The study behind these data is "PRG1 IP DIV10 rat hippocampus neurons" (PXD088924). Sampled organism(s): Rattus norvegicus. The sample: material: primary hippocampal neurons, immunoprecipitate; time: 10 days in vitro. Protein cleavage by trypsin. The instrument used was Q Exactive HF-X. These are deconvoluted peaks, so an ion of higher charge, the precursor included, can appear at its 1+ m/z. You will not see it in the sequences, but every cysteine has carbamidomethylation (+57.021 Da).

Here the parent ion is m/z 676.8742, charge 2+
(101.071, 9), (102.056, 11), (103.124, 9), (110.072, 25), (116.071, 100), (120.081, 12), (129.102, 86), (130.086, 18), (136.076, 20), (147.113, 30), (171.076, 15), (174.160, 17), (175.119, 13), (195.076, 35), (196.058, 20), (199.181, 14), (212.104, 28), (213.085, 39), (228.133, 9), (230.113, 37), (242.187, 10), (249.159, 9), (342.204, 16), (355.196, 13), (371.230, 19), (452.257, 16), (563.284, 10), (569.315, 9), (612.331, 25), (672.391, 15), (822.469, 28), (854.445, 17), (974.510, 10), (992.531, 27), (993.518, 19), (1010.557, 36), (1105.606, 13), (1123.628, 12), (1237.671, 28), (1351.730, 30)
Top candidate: KLEPSGPISTINP
Confidence: firm, 99%
Close rivals: nothing close
Modified residues: none
Elemental formula: C60H101N15O20
Precursor mass error: -0.7 ppm
What each peak is:
116.071 → y1
230.113 → y2
242.187 → b2
371.230 → b3
612.331 → b6
355.196 → b7++
822.469 → b8
1010.557 → b10
1123.628 → b11
1237.671 → b12
212.104 → y2-H2O
213.085 → y2-NH3
992.531 → b10-H2O
993.518 → b10-NH3
1105.606 → b11-H2O
228.133 → int(IN)
102.056 → imm. E